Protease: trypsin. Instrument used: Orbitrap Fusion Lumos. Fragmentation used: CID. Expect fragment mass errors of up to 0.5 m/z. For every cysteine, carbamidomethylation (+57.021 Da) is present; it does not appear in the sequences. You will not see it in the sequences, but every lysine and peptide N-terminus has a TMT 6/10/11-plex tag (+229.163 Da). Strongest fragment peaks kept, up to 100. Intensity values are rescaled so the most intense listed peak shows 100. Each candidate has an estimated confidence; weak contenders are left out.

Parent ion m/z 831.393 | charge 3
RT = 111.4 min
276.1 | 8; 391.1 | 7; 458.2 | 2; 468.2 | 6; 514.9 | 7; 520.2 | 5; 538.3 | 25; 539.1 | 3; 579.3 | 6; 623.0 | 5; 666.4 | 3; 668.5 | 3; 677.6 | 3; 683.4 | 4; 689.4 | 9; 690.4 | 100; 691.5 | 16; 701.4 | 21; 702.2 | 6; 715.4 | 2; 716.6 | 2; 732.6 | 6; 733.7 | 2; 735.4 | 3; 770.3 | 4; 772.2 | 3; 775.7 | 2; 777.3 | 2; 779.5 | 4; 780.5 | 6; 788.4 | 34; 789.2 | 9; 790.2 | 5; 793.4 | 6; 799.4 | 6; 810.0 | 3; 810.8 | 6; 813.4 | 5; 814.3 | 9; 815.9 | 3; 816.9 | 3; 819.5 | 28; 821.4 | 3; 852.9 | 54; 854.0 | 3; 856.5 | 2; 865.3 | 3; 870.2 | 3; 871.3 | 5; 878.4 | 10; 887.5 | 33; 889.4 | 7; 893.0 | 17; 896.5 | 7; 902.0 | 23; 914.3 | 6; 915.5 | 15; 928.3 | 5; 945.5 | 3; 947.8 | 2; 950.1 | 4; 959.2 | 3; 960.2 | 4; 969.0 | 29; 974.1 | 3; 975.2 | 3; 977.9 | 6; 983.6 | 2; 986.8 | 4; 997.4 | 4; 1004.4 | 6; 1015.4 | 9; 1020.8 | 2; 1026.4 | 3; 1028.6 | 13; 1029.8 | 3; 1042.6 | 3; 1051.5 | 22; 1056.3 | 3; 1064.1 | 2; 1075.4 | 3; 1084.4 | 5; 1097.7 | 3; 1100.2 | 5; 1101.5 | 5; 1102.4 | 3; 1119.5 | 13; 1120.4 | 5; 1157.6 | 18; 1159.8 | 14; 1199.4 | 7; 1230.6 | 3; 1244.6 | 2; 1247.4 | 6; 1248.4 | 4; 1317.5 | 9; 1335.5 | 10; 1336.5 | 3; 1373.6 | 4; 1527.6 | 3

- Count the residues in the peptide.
  Its length is 19 residues.

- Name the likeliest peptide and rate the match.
  AEFIPQLESEDDTSYFDTR
Confidence: 0.99
Next best: none

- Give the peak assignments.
  276.1	y2+
391.1	y3+
520.2	y4-H2O+
538.3	y4+
539.1	y4+ isotope
690.4	b4+
691.5	b4+ isotope
701.4	y5+
702.2	y5+ isotope
770.3	y6-H2O+
788.4	y6+
852.9	b13++
887.5	b14-H2O++
889.4	y7+
893.0	y15-H2O++
902.0	y15++
915.5	b6+
969.0	b15-H2O++
977.9	b15++
1004.4	y8+
1028.6	b7+
1051.5	b16++
1101.5	y9-H2O+
1119.5	y9+
1120.4	y9+ isotope
1157.6	b8+
1159.8	b18++
1244.6	b9+
1317.5	y11-H2O+
1335.5	y11+
1336.5	y11+ isotope

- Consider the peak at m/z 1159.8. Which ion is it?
  The ion at m/z 1159.8 is b18++, corresponding to the first 18 residues (AEFIPQLESEDDTSYFDT), charge 2+.

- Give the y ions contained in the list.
  y2, y3, y4, y5, y6, y7, y8, y9, y11 and y15.